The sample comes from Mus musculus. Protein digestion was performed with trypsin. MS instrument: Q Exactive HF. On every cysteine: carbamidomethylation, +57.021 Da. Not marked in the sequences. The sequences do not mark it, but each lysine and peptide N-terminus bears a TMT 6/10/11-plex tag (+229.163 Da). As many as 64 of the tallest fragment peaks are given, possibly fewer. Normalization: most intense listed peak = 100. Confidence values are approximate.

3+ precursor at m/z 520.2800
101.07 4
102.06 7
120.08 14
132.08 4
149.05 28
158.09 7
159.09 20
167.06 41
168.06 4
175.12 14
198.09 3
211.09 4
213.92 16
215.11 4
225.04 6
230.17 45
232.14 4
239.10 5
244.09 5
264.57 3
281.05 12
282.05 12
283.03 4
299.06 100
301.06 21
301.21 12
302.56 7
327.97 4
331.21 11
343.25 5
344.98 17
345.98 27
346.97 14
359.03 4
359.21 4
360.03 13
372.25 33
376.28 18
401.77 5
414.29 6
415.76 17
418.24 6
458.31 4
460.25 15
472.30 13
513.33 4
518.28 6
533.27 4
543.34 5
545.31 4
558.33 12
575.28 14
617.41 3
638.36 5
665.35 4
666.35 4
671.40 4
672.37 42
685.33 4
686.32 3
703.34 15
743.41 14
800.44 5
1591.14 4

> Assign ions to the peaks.
- 175.12: y1 +R
- 232.14: y2 +G
- 331.21: y3 +V
- 460.25: y4 +E
- 575.28: y5 +D
- 703.34: y6 +Q
- 301.21: b1 +A
- 372.25: b2 +A
- 558.33: b3 +W
- 672.37: b4 +N
- 743.41: b5 +A
- 158.09: y1-NH3
- 215.11: y2-NH3
- 685.33: y6-H2O
- 101.07: imm. Q
- 102.06: imm. E
- 159.09: imm. W
- 230.17: cleaved tag

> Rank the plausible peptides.
* AAWNALQDEVGR	99%

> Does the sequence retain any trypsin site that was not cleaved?
It has none.